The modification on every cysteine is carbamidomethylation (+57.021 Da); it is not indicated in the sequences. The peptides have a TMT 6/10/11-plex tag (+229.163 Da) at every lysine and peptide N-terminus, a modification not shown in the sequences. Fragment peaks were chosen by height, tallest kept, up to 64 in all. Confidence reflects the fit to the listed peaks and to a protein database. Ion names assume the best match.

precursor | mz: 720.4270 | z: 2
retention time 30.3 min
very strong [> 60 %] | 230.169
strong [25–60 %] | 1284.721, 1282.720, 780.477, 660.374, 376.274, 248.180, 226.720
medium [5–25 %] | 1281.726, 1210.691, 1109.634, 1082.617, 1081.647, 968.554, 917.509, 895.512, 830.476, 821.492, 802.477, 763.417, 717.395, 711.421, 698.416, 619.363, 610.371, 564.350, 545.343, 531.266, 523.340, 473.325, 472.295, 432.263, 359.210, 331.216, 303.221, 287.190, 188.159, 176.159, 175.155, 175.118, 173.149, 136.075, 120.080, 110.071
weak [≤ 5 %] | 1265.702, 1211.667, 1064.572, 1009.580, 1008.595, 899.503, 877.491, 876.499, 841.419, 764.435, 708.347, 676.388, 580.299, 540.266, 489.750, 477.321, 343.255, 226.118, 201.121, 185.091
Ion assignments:
- whole tag, 230.169
- y1, 376.274
- b1, 359.210
- a1, 331.216
- b2, 472.295
- Imm-F, 120.080
- b3, 619.363
- y7, 968.554
- y6, 821.492
- y3, 564.350
- p-H2O²⁺, 711.421
- y8, 1081.647
- b5, 763.417
- y2, 477.321
- b4, 676.388
- b8, 1064.572
- b6, 876.499
- b6 M+1, 877.491
Possible identities:
1. ELFGSLSTK (0.99)
Modifications: only the fixed ones
Elemental formula: C60[13C]8H112N12[15N]2O19
Calculated monoisotopic mass: 1438.8437 Da
Mass error: -3.0 ppm
Intensity explained: 33%
Bonds covered: 8 of 8
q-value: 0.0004

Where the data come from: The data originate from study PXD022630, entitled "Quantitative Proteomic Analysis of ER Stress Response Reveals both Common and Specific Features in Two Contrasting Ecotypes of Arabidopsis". Derived from Arabidopsis thaliana. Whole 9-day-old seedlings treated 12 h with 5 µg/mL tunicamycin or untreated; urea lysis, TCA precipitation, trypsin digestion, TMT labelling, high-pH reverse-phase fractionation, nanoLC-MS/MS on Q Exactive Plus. Sample conditions: material: whole seedlings. Protein digestion was performed with trypsin. Fragmentation = HCD.